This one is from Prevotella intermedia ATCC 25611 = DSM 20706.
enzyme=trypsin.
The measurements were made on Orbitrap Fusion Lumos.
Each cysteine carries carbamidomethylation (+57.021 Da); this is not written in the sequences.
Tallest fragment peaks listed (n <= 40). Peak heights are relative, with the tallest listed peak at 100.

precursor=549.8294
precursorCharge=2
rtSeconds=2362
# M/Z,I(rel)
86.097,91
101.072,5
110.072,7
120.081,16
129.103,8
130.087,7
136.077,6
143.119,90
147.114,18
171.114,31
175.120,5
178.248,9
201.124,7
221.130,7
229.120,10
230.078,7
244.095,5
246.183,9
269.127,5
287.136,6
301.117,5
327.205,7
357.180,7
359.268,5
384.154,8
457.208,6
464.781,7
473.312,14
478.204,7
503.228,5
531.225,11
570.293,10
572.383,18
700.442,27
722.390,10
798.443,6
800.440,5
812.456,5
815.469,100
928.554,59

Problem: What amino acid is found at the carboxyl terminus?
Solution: Residue: lysine (K).

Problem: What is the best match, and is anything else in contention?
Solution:
1. GIIDQVNLVK: 99%

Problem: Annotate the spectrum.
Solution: [(147.114, "y1"), (246.183, "y2"), (359.268, "y3"), (473.312, "y4"), (572.383, "y5"), (700.442, "y6"), (815.469, "y7"), (928.554, "y8"), (464.781, "y8^2+"), (171.114, "b2"), (129.103, "y1-H2O"), (130.087, "y1-NH3"), (798.443, "y7-NH3"), (722.390, "b7-H2O"), (143.119, "a2"), (201.124, "int(ID-CO)"), (229.120, "int(ID)"), (244.095, "int(DQ)"), (327.205, "int(VNL)"), (357.180, "int(IDQ)"), (457.208, "int(DQVN)"), (86.097, "L/I immonium"), (101.072, "Q immonium")]